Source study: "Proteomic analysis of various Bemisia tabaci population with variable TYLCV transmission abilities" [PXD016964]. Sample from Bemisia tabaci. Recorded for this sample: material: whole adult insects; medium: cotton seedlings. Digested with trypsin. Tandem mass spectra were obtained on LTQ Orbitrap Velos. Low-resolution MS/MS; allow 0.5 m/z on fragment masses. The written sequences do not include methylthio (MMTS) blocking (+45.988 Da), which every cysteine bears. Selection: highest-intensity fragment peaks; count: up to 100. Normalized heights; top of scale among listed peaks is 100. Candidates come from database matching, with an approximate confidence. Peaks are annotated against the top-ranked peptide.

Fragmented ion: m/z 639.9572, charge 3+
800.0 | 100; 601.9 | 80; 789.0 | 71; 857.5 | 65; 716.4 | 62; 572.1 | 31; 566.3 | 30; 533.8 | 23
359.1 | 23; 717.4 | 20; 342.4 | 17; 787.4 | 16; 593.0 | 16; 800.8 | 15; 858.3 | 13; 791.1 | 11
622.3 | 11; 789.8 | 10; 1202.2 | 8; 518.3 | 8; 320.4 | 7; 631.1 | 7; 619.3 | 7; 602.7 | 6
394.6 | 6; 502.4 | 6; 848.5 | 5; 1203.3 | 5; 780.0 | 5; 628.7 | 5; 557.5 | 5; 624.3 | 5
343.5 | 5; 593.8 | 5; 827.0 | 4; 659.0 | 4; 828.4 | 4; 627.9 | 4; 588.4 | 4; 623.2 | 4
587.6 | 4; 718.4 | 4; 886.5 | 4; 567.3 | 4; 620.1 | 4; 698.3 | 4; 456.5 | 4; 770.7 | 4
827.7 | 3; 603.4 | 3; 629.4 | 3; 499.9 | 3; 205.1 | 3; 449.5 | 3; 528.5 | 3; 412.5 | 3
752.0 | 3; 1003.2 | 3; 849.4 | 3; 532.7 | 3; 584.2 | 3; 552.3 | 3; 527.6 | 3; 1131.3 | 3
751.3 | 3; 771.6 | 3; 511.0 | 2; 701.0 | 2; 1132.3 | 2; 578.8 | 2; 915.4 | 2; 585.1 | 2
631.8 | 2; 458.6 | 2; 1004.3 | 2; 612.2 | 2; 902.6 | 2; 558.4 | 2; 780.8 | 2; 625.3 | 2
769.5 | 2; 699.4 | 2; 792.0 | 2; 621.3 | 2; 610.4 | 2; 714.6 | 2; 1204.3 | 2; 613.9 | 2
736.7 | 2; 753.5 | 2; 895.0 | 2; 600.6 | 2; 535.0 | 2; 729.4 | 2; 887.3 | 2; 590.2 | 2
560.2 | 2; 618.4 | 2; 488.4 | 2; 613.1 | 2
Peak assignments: b2 at 205.1, y8 2+ at 359.1, y6 at 518.3, b10 2+ at 566.3, b11-H2O 2+ at 593.0, b11 2+ at 601.9, y7 at 619.3, y13 2+ at 659.0, y8-H2O at 698.3, y8-H2O isotope at 699.4, y8 at 716.4, y8 isotope at 717.4, y15 2+ at 751.3, y9 at 787.4, y16-H2O 2+ at 791.1, y16 2+ at 800.0, y17 2+ at 857.5, y10 at 915.4, b9 at 1003.2, b9 isotope at 1004.3, b10 at 1131.3, b11 at 1202.2, b11 isotope at 1203.3
Top candidate: GFDPGQDTYQAPTGGASVK + a sodium ion in place of a proton (+21.982 Da) (site open), 90%